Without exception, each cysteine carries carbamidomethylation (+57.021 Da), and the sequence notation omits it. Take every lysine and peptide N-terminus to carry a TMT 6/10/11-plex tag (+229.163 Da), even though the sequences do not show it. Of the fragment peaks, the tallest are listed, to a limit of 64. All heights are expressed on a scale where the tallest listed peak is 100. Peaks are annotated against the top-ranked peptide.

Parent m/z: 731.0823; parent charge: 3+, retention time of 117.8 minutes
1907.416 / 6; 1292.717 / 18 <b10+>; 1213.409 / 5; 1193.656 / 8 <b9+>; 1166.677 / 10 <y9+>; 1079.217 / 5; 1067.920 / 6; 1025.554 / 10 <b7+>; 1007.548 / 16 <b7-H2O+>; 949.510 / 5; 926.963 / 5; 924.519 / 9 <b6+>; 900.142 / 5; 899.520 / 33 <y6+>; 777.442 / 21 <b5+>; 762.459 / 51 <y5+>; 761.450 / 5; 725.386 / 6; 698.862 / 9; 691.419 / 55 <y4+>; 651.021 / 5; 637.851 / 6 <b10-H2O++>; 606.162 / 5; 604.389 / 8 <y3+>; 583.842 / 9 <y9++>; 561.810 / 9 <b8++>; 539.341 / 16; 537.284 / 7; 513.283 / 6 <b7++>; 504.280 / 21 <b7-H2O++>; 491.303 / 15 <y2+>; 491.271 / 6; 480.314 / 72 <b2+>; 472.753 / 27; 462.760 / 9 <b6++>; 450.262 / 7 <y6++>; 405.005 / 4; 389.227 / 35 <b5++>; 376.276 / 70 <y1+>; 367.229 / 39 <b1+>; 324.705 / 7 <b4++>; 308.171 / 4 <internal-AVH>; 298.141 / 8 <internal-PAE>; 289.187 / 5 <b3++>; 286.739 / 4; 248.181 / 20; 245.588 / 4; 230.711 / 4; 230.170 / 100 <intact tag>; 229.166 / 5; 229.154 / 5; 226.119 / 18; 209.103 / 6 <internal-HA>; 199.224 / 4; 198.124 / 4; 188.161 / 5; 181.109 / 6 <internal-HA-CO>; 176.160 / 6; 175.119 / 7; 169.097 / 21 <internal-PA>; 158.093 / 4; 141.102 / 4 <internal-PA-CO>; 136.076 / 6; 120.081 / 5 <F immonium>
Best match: HLPAEFTPAVHASLDK, probability 99%
Molecular formula: C95[13C]8H161N23[15N]2O27
Theoretical neutral mass: 2190.2203 Da
Matched intensity: 76%
Bonds covered: 15 of 15
Specificity: one end was not made by the enzyme
Order taken from the database: none

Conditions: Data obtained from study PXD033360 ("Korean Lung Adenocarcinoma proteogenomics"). Taxon: Homo sapiens. The peptides come from proteins digested with trypsin. These are HCD spectra acquired on Q Exactive.